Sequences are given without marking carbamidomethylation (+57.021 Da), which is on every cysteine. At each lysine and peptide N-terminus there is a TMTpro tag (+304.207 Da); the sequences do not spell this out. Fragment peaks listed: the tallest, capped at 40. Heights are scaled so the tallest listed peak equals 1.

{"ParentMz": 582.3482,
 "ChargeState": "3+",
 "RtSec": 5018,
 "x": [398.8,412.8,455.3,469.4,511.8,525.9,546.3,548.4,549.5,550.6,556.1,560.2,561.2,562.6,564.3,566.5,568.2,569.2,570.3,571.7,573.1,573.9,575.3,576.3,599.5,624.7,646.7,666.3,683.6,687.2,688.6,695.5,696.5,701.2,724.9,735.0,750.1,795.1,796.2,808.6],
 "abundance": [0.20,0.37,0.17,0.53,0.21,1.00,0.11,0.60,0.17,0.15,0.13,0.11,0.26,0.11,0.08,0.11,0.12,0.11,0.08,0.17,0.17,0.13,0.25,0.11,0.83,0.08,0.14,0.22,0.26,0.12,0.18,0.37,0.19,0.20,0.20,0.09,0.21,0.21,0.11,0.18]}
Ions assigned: 548.4 y2, 695.5 y3, 808.6 y4, 412.8 b5++, 469.4 b6++, 525.9 b7++, 599.5 b8++, 549.5 y2 isotope, 696.5 y3 isotope
Candidate peptides:
1. TSHGHLIFPK [95%]
PTMs: only the fixed ones
Formula: C69[13C]14H131N17[15N]4O19
Error: -3.1 ppm
Matched intensity: 47%
Species: Homo sapiens
Order not shown by the fragments: T1-H5, P9-K10

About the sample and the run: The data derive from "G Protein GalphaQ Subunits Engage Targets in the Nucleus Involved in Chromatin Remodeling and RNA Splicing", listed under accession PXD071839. This one is from Homo sapiens. Conditions of this sample: strain: HEK293A; material: cells; extract: streptavidin pulldown of biotinylated proteins; multiplexed conditions: Galphaq(Q209L)-TurboID, Galphaq(wild type)-TurboID, TurboID-CaaX control. The digesting enzyme was trypsin. Recorded with CID fragmentation (instrument: Orbitrap Fusion). Fragments were measured at unit resolution, so match them within 0.5 m/z.